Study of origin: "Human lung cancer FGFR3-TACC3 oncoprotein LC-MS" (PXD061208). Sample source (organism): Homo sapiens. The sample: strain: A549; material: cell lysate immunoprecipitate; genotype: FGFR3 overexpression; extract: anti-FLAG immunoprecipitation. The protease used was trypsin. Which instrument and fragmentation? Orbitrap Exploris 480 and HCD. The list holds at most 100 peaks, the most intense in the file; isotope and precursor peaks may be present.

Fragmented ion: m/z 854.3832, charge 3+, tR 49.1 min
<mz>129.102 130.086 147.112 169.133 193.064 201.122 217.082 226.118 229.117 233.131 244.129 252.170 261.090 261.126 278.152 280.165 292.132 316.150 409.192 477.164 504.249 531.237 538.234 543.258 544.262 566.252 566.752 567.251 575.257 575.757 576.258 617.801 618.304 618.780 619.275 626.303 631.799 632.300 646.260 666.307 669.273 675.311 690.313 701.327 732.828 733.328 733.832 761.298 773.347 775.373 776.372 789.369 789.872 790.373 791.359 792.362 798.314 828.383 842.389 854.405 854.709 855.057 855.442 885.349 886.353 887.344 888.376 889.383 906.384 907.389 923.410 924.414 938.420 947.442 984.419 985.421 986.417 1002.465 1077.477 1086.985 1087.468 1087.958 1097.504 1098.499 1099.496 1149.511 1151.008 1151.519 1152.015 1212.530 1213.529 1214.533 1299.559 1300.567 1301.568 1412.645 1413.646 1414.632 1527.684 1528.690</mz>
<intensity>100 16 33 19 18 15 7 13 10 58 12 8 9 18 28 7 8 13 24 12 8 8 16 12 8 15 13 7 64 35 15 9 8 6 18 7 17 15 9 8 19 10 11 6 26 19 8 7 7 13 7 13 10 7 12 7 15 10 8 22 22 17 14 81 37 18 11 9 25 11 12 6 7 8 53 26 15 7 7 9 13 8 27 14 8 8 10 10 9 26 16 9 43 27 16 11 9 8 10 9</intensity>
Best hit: M(ox)LKDDATDKDLSDLVSEMEMMK
Match confidence: very strong, 99%
Mods: oxidation on M1 | Chemical formula: C104H177N25O41S4 | Error: -5.4 ppm | Matched intensity: 79% | Cleavages seen: 19 of 21 | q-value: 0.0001 | Protein: Fibroblast growth factor receptor 3 (FGFR3, P22607) | Location: 509-530 | Species: Homo sapiens | Measured neutral mass: 2560.128 Da
Fragment matches: 129.10 y1-H2O, 885.35 y7, 575.26 b10 2+, 233.13 a2, 984.42 y8, 1299.56 y11, 886.35 y7 13C, 575.76 b10 2+ 13C, 147.11 y1, 278.15 y2, 1300.57 y11 13C, 1097.50 y9, 985.42 y8 13C, 1212.53 y10, 732.83 b13 2+, 906.38 b8, 409.19 y3, 733.33 b13 2+ 13C, 669.27 y5, 619.28 b5, 261.13 b2, 631.80 b11 2+, 1213.53 y10 13C, 1301.57 y11 13C2, 538.23 y4, 130.09 y1-NH3, 798.31 y6, 566.25 b10-H2O 2+, 576.26 b10 2+ 13C2, 632.30 b11 2+ 13C, 201.12 internal-LS, 986.42 y8 13C2, 1098.50 y9 13C, 316.15 internal-DLS, 566.75 b10-H2O 2+ 13C, 789.37 b14 2+, 244.13 internal-KD, 477.16 internal-SEME, 791.36 b7, 690.31 b6, 907.39 b8 13C, 1412.65 y12, 888.38 b8-H2O, 1527.68 y13, 789.87 b14 2+ 13C, 229.12 internal-DL, 675.31 b12 2+, 1151.01 y20 2+, 828.38 y14 2+, 1151.52 y20 2+ 13C, 1214.53 y10 13C2, 1528.69 y13 13C, 261.09 internal-EM, 889.38 b8-H2O 13C, 1413.65 y12 13C, 1152.02 y20 2+ 13C2, 504.25 b4, 733.83 b13 2+ 13C2, 1099.50 y9 13C2, 1149.51 b10, 666.31 b12-H2O 2+, 842.39 b8-CH4SO, 938.42 b17-NH3 2+, 792.36 b7 13C, 790.37 b14 2+ 13C2, 217.08 internal-TD, 567.25 b10-H2O 2+ 13C2, 773.35 b7-H2O